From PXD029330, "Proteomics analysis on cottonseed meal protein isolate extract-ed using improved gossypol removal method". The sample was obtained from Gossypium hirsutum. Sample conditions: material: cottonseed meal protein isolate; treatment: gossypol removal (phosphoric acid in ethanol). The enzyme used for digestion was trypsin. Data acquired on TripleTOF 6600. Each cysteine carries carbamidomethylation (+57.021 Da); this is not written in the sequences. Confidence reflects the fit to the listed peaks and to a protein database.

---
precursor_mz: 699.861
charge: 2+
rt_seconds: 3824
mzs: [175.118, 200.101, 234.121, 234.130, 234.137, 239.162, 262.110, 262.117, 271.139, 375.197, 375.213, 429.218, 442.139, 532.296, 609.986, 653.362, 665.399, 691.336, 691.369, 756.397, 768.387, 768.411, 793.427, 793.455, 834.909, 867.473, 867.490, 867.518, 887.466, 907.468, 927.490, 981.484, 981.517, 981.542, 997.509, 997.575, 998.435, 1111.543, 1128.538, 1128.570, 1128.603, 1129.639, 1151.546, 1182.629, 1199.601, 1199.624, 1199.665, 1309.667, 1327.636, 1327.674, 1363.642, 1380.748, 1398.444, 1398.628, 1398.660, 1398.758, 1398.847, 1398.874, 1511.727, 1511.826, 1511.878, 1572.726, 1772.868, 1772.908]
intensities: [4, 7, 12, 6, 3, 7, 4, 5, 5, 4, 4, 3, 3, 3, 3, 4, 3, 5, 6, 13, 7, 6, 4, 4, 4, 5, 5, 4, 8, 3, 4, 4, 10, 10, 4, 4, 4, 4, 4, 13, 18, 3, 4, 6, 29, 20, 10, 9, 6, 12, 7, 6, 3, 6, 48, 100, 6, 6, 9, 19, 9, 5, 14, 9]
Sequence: AQAFNVDHDIIR (confidence 99%)
Elemental formula: C61H95N19O19 | Calculated monoisotopic mass: 1397.7052 Da | Matched intensity: 19% | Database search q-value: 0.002 | Observed mass: 1397.707 Da
Peak assignments: {"y1": 175.118, "y5": 653.362, "y6": 768.411, "y7": 867.473, "y8": 981.517, "y9": 1128.570, "y10": 1199.624, "y11": 1327.674, "b2": 200.101, "b3": 271.139, "b9": 998.435, "y9-NH3": 1111.543, "y11-H2O": 1309.667, "precursor-NH3^2": 691.336}